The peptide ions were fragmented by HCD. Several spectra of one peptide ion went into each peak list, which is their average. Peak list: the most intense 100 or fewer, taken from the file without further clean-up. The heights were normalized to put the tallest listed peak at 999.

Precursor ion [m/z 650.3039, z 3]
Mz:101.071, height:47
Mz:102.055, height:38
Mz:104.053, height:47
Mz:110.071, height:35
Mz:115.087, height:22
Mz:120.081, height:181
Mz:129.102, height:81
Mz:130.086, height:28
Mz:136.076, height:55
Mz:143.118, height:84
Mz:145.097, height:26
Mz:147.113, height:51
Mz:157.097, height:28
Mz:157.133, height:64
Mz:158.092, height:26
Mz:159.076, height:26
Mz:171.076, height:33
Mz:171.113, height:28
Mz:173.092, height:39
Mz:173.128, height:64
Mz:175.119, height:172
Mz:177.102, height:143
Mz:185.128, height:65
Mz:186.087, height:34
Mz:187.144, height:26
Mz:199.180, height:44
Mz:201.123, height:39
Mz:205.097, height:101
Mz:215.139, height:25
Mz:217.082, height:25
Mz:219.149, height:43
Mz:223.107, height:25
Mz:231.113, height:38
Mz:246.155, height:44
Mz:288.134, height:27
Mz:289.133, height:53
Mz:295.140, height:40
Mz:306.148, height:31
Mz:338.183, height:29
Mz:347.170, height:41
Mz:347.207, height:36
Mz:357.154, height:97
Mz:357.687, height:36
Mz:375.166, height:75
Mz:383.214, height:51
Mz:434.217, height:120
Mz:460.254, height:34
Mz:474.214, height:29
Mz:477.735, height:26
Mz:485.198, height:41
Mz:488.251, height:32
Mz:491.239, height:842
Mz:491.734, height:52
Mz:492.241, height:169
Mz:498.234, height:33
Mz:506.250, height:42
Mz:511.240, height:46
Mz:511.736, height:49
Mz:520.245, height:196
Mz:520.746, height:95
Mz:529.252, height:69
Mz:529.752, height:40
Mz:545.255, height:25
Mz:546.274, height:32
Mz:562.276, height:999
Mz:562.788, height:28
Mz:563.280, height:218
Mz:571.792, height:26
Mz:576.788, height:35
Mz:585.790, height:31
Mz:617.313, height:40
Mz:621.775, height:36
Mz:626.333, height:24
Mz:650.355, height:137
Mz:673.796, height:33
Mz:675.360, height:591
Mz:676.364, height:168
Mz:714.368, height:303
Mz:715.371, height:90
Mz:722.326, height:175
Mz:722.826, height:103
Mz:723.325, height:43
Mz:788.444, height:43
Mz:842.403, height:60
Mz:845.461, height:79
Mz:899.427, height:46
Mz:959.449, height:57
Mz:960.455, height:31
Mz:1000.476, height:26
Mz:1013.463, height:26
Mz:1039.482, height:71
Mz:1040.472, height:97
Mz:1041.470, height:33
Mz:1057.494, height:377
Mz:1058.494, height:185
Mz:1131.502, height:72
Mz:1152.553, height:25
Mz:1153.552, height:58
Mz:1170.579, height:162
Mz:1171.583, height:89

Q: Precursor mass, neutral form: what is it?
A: 1947.890 Da; that is (m/z − 1.00728) times 3.

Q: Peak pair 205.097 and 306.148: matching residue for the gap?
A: Spacing 101.051 -> threonine (T), residue mass 101.048.

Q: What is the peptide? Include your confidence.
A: GFTSIPSQGDNMPAYHAR
Conf.: 99%

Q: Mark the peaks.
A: 175.12 (y1) | 246.16 (y2) | 383.21 (y3) | 546.27 (y4) | 617.31 (y5) | 714.37 (y6) | 357.69 (y6 2+) | 959.45 (y8) | 1131.50 (y10) | 673.80 (y12 2+) | 722.33 (y13 2+) | 205.10 (b2) | 306.15 (b3) | 158.09 (y1-NH3) | 529.25 (y4-NH3) | 621.78 (y11-NH3 2+) | 288.13 (b3-H2O) | 375.17 (b4-H2O) | 488.25 (b5-H2O) | 177.10 (a2) | 485.20 (int. PSQGD) | 101.07 (Imm-Q) | 104.05 (Imm-M) | 110.07 (Imm-H) | 120.08 (Imm-F) | 136.08 (Imm-Y) | 715.37 (y6 isotope) | 722.83 (y13 2+ isotope) | 723.33 (y13 2+ 2nd isotope) | 960.46 (y8 isotope)